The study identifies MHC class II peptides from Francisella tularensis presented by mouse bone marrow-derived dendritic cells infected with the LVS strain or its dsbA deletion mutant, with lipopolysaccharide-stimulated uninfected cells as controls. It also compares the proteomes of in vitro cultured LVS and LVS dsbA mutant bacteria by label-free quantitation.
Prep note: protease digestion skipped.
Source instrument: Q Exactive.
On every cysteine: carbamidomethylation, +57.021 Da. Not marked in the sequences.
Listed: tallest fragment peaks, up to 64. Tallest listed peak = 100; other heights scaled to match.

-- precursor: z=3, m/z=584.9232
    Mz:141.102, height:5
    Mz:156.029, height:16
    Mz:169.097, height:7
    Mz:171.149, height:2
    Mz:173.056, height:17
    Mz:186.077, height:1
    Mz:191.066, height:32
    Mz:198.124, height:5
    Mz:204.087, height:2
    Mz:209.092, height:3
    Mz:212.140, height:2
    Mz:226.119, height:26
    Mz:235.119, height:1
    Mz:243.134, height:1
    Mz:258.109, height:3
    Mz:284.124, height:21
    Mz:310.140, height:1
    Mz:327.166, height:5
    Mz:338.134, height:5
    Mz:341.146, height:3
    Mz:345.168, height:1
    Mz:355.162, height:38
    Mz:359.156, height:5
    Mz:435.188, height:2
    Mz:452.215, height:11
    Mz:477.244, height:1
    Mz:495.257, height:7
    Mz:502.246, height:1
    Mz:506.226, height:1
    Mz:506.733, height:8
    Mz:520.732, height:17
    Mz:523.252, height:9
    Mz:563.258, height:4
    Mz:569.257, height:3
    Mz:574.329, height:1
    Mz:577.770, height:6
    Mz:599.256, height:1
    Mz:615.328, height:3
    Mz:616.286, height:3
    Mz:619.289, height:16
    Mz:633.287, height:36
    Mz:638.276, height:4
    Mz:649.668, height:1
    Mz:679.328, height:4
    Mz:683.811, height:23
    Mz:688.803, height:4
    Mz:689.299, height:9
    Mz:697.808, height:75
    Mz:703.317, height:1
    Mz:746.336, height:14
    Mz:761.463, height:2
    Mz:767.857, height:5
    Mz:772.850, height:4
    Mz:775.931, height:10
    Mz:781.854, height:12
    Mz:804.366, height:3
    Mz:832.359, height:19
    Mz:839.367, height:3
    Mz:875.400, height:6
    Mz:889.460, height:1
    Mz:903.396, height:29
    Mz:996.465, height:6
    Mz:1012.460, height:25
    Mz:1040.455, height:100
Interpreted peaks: b9 1040.455; b12^2 697.808; PQE internal 355.162; b11^2 633.287; y2 191.066; b8 903.396; PQ internal 226.119; a9 1012.460; PAD internal 284.124; b7 832.359; b9^2 520.732; y2-18 173.056; b13^2 746.336; b14^2 781.854; PQEP internal 452.215; PQEPA internal 523.252; b12-17^2 689.299; PA internal 169.097; a8 875.400; PA-28 internal 141.102; y4 359.156; PQ-28 internal 198.124; PQEPAD internal 638.276; b12-18^2 688.803; b14-18^2 772.850; b10^2 569.257; a7 804.366; QE internal 258.109; b15^2 839.367; b5 616.286; y4-18 341.146; b5-17 599.256; b6 703.317; HP internal 235.119
Interpretation: [-17.0265]-QANRYSEAHPQEPADG, confident
Chemical formula: C73H105N23O28; Calculated mass: 1751.7499 Da; Mass error: -1.2 ppm; Explained intensity: 79%; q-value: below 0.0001; Protein's organism: Mus musculus; Observed mass: 1751.748 Da